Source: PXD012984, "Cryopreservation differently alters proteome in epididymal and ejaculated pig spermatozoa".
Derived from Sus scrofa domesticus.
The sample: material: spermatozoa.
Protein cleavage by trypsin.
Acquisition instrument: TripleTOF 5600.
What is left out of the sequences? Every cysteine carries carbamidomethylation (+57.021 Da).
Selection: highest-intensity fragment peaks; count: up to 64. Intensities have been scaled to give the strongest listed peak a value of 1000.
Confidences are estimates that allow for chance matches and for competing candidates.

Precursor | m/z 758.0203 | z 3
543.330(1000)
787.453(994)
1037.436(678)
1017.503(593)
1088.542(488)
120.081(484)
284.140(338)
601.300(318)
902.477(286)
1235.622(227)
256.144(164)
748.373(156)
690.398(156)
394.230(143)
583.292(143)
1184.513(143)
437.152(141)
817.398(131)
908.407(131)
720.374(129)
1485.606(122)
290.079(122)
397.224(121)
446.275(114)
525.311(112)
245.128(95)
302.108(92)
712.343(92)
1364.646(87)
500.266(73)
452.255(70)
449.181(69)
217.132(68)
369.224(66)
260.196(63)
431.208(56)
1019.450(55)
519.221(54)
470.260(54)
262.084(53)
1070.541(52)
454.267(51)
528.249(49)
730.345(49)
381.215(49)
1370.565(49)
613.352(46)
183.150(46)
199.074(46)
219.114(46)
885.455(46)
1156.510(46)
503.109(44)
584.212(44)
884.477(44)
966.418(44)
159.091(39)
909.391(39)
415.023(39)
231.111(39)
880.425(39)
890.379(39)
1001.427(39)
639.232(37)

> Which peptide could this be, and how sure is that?
APISTMFCEFADDPFPWLK
Confidence: firm

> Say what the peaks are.
543.330 (y4), 787.453 (y6), 1037.436 (b9), 1017.503 (y8), 1088.542 (y9), 120.081 (immonium F), 284.140 (internal PW), 601.300 (b6), 902.477 (y7), 1235.622 (y10), 256.144 (internal PW-CO), 748.373 (b7), 690.398 (y5), 394.230 (y6++), 583.292 (b6-H2O), 1184.513 (b10), 437.152 (internal FCE), 908.407 (b8), 720.374 (a7), 1485.606 (b13), 290.079 (internal CE), 397.224 (internal PWL), 446.275 (y3), 245.128 (internal PF), 1364.646 (y11), 452.255 (b5-H2O), 217.132 (internal PF-CO), 260.196 (y2), 431.208 (internal FPW), 1019.450 (b9-H2O), 470.260 (b5), 262.084 (internal CE-CO), 1070.541 (y9-H2O), 1370.565 (b12), 219.114 (internal FA), 885.455 (y7-NH3), 1156.510 (a10), 884.477 (y7-H2O), 159.091 (immonium W), 890.379 (b8-H2O)

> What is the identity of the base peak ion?
For m/z 543.330, the assignment is y4: the last 4 residues (PWLK), charge 1+.

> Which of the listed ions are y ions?
y2, y3, y4, y5, y6, y7, y8, y9, y10 and y11.

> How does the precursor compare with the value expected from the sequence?
The theoretical value, m/z 758.0200, yields a relative error of +0.4 ppm.

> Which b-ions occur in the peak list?
b5, b6, b7, b8, b9, b10, b12 and b13.